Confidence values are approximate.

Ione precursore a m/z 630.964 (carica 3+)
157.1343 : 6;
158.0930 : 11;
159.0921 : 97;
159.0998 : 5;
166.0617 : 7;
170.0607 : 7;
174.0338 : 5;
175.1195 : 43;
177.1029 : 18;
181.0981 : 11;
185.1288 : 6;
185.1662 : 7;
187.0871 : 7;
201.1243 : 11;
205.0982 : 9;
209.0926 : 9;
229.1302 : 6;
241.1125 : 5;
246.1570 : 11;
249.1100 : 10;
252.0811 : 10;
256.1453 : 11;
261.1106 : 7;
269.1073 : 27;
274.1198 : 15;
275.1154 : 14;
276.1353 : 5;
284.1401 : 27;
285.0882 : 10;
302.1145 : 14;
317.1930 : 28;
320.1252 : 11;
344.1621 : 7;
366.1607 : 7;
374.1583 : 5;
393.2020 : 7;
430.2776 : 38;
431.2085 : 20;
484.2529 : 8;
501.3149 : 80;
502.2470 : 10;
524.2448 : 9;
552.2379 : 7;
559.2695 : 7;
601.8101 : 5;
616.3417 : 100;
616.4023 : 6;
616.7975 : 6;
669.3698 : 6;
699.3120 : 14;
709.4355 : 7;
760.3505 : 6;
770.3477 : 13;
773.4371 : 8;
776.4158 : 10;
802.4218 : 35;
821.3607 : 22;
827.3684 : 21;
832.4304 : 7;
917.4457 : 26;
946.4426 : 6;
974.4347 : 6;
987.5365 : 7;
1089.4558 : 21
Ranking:
- MHPWFAGFDWDALAAR [99%]
Modified residues: none | Monoisotopic mass: 1889.8672 Da | Explained intensity: 78% | Bond coverage: 14 of 15 | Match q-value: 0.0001 | From protein: cGMP-dependent protein kinase (CHLRE_12g493250v5, A8JDQ7) | Species: Chlamydomonas reinhardtii
Assigned peaks: 157.1343 is int(AL-CO), 158.0930 is y1-NH3, 159.0921 is imm W, 159.0998 is y3(2+), 175.1195 is y1, 177.1029 is int(GF-CO), 185.1288 is int(AL), 205.0982 is int(GF), 229.1302 is y2-NH3, 241.1125 is a2, 246.1570 is y2, 256.1453 is int(PW-CO), 269.1073 is b2, 274.1198 is int(DW-CO), 276.1353 is int(FAG), 284.1401 is int(PW), 302.1145 is int(DW), 317.1930 is y3, 320.1252 is int(GFD), 366.1607 is b3, 393.2020 is y7-NH3(2+), 430.2776 is y4, 431.2085 is int(PWF), 501.3149 is y5, 502.2470 is int(PWFA), 524.2448 is y9-NH3(2+), 552.2379 is b4, 559.2695 is int(PWFAG), 616.3417 is y6, 699.3120 is b5, 770.3477 is b6, 802.4218 is y7, 827.3684 is b7, 917.4457 is y8, 946.4426 is a8, 974.4347 is b8, 1089.4558 is b9

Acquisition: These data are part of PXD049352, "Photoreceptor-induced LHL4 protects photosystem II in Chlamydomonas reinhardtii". The specimen is from Chlamydomonas reinhardtii. Mildly lysed cells crosslinked with DMTMM, thylakoids purified and separated by BN-PAGE; LHL4 bands excised, re-crosslinked, in-gel digested; 180 min LC gradient, Orbitrap Exploris 480, stepped HCD, charge 3-8. Cleaved with trypsin. The instrument in this experiment was Orbitrap Exploris 480.